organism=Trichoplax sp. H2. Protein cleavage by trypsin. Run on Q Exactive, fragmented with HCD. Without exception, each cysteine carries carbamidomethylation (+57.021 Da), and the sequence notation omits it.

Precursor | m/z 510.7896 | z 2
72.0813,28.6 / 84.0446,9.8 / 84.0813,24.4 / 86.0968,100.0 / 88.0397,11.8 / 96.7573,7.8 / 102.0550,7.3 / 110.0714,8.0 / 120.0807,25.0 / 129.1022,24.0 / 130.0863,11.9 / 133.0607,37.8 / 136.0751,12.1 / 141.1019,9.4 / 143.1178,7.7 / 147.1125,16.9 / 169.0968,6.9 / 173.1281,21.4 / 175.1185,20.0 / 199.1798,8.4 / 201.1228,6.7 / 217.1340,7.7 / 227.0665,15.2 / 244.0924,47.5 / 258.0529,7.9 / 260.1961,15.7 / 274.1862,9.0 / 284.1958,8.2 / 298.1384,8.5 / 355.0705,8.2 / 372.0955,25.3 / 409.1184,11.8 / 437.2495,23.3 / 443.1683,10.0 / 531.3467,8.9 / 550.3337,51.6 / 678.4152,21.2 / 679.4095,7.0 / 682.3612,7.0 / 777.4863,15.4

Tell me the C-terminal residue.
That is lysine (K).

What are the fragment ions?
147.1125 -> y1 +K; 260.1961 -> y2 +L; 531.3467 -> y5 +TAV; 678.4152 -> y6 +F; 777.4863 -> y7 +V; 244.0924 -> b2 +DQ; 129.1022 -> y1-H2O; 130.0863 -> y1-NH3; 227.0665 -> b2-NH3; 88.0397 -> a1; 284.1958 -> int(AVL); 72.0813 -> immonium V; 84.0446 -> immonium Q-NH3; 84.0813 -> immonium K-NH3; 86.0968 -> immonium L/I; 120.0807 -> immonium F

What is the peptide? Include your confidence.
DQVFTAVLK, probability 99%

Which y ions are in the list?
y1, y2, y5, y6 and y7.